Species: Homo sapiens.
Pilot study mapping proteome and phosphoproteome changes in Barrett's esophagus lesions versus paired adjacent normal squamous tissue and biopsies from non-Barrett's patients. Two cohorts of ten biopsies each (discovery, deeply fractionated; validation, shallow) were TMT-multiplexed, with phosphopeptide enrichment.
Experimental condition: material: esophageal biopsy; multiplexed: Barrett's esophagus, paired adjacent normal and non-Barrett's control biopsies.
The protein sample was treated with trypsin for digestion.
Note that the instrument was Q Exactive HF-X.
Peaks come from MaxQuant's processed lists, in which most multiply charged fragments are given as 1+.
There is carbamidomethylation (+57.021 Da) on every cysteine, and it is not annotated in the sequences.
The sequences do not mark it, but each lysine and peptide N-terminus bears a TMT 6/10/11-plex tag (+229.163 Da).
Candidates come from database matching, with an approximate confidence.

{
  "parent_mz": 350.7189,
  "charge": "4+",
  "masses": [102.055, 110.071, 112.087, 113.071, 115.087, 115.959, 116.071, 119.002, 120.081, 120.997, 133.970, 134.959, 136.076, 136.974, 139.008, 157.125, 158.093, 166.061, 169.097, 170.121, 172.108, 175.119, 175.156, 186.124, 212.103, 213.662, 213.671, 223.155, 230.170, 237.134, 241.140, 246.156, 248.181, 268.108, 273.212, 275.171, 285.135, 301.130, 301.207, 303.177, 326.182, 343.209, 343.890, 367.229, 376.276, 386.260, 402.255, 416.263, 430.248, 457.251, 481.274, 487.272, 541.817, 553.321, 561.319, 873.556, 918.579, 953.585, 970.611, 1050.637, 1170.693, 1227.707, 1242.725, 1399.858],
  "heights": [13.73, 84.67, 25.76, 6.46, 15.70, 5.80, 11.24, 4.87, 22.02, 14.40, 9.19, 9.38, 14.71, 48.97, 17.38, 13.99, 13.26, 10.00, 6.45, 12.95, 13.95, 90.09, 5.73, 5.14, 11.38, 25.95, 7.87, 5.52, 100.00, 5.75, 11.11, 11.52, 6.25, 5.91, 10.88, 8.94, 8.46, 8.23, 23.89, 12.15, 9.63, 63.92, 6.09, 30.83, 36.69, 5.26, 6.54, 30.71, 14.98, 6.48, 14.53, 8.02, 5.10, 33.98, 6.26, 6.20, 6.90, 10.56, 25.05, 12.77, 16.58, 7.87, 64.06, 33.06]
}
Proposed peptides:
#1 AEGGKRPAR, 99%
Modified residues: only the fixed ones | Calculated mass: 1398.8461 Da | Error: +0.3 ppm | Share of listed intensity explained: 40% | Protein: Sperm-associated antigen 1 (SPAG1, Q07617) | Position in protein: 393-401
Annotation: 230.170 -> whole tag, 175.119 -> y1, 343.209 -> y3, 1399.858 -> p, 112.087 -> immonium R-NH3, 970.611 -> y7, 301.207 -> b1, 430.248 -> b2, 172.108 -> y3²⁺, 102.055 -> immonium E, 158.093 -> y1-NH3, 246.156 -> y2, 273.212 -> a1, 953.585 -> y7-NH3, 326.182 -> y3-NH3, 487.272 -> b3, 402.255 -> a2, 541.817 -> y8-NH3²⁺